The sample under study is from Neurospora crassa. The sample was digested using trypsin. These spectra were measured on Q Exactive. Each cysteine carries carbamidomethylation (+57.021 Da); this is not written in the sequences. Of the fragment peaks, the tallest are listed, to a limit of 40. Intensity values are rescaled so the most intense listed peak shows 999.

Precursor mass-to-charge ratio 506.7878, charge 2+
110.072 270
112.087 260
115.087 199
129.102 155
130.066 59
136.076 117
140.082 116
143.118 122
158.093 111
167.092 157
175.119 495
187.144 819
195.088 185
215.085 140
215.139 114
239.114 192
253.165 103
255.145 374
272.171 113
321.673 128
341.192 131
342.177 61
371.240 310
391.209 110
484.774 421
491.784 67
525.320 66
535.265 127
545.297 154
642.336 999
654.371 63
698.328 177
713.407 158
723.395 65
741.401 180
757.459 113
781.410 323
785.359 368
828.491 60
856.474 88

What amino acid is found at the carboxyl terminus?
Arginine, i.e. R.

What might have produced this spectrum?
TIRPWSPR
How sure: near certain, 99%

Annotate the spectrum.
112.087 (immonium R-NH3); 158.093 (y_1-NH3); 175.119 (y_1); 187.144 (a_2); 215.139 (b_2); 255.145 (y_2-NH3); 272.171 (y_2); 321.673 (y_5²⁺); 341.192 (y_3-H2O); 342.177 (y_3-NH3); 371.240 (b_3); 391.209 (y_6-NH3²⁺); 642.336 (y_5); 654.371 (b_5); 713.407 (a_6); 723.395 (b_6-H2O); 741.401 (b_6); 781.410 (y_6-NH3)

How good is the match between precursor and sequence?
Theory gives m/z 506.7880; the error is then -0.3 ppm.